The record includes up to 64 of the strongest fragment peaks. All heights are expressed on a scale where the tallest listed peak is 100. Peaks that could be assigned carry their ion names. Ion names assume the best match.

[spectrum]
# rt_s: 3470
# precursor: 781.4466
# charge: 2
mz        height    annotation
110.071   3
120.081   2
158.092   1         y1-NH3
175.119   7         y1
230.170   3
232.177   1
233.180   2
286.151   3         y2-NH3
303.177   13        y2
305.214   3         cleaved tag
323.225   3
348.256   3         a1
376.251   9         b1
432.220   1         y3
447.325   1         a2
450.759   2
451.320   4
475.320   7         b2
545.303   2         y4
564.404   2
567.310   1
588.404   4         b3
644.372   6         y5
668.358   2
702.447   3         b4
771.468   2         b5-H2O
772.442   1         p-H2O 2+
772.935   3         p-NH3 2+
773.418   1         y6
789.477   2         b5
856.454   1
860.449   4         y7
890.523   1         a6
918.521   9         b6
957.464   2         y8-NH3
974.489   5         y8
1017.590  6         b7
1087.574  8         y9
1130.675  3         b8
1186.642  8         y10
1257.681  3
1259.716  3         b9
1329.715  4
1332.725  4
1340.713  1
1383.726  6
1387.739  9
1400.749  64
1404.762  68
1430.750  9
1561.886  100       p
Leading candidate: (tmtpro)-AVLNSEVLEQR (confidence 0.99)
Modifications: a TMTpro tag on the N-terminus
Chemical formula: C61[13C]7H117N17[15N]2O22
Precursor mass error: -0.6 ppm
Intensity explained: 53%
Bonds covered: 10 of 10
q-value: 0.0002
Taxon: Rattus norvegicus
Residues whose order the peaks leave open: none

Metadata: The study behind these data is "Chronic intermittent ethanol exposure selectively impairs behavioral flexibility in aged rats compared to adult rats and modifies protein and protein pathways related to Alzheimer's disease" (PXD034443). Sample origin: Rattus norvegicus. Protein digestion was performed with trypsin. The experiment used Q Exactive HF as its mass spectrometer.